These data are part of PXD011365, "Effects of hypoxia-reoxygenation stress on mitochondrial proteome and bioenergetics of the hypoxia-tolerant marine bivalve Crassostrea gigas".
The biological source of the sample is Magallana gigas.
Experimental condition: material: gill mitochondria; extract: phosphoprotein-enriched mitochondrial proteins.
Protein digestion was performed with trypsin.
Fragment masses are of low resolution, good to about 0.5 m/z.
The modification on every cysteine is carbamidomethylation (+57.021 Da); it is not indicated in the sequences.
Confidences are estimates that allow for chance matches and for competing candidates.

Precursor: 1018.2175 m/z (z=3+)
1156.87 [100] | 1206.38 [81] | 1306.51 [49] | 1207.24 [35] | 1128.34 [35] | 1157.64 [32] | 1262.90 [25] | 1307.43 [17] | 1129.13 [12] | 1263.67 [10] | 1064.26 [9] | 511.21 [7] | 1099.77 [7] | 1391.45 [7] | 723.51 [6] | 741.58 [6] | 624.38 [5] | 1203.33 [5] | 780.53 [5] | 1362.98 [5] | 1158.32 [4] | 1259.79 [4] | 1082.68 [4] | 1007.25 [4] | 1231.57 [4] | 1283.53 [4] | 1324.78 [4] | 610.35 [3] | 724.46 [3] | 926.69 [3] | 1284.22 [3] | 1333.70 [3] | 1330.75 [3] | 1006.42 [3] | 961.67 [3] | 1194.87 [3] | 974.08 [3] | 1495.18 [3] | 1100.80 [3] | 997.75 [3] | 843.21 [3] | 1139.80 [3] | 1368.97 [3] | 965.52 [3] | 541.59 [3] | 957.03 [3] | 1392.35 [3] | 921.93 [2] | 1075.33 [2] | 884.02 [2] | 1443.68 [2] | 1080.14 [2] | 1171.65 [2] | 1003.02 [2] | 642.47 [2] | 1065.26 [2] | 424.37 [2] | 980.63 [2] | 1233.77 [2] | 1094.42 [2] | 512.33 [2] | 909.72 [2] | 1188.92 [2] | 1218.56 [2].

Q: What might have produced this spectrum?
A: TGLGLSIVGGADTLLGAIIVHEVYEEGAAAR
ID confidence: 99%
Other possibilities: none close

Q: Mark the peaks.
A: [(624.38, "b7-H2O"), (642.47, "b7"), (723.51, "b8-H2O"), (724.46, "b8-H2O isotope"), (741.58, "b8"), (780.53, "b9-H2O"), (926.69, "b11"), (965.52, "y9"), (1064.26, "y20++"), (1099.77, "y21++"), (1128.34, "y22++"), (1156.87, "y23++"), (1206.38, "y24++"), (1231.57, "y11"), (1262.90, "y25++"), (1306.51, "y26++"), (1330.75, "y12"), (1362.98, "y27++"), (1391.45, "y28++"), (1443.68, "y13")]

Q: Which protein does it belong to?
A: Multiple PDZ domain protein (CGI_10010649, K1R7T1), residues 1880 to 1910 (other genes whose proteins hold it: 8).

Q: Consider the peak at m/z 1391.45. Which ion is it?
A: m/z 1391.45 represents y28++, namely the last 28 residues (GLSIVGGADTLLGAIIVHEVYEEGAAAR), charge 2+.